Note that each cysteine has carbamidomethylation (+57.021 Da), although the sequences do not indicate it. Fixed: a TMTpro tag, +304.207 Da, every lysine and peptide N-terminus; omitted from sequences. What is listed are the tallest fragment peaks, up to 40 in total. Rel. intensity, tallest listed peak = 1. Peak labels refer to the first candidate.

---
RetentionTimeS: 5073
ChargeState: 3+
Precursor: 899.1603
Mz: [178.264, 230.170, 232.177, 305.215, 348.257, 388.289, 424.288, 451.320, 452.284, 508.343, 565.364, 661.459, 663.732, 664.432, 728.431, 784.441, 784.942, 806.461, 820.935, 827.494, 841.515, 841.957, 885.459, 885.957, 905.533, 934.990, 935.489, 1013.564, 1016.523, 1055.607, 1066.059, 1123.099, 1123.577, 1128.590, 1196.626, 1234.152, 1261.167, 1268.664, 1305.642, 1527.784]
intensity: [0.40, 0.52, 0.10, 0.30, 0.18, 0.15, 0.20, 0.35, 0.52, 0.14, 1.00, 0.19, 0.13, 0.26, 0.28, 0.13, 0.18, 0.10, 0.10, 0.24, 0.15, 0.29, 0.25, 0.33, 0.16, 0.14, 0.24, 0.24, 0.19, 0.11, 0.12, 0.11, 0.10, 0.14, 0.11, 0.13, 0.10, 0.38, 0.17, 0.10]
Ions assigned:
y1: 451.320
y2: 508.343
y4: 664.432
y5: 827.494
y7: 1055.607
y11(2+): 784.441
y12(2+): 841.957
b1: 452.284
b2: 565.364
b3: 728.431
b4: 841.515
b6: 1013.564
b7: 1128.590
b11(2+): 820.935
b12(2+): 885.459
b13(2+): 934.990
b14(2+): 1016.523
b15(2+): 1066.059
a1: 424.288
intact tag: 305.215
y11(2+)+i: 784.942
b12(2+)+i: 885.957
b13(2+)+i: 935.489
ID: FLYLGDDRNIEEVYVGGK (confidence 0.99)
Modified residues: only the fixed ones; Chemical formula: C111[13C]14H193N25[15N]4O36; Mass error: +2.8 ppm; Intensity explained: 66%; Cleavages seen: 13 of 17; From protein: Guanine deaminase (Gda, Q9R111); Residues: 428-445; Protein's organism: Mus musculus; Measured neutral mass: 2694.459 Da

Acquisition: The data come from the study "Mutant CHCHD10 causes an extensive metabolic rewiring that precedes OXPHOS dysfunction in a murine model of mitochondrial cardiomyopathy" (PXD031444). Species of origin: Mus musculus. Conditions of this sample: material: heart. Enzyme used for proteolysis: trypsin. How were the spectra acquired? On Orbitrap Fusion Lumos, using HCD.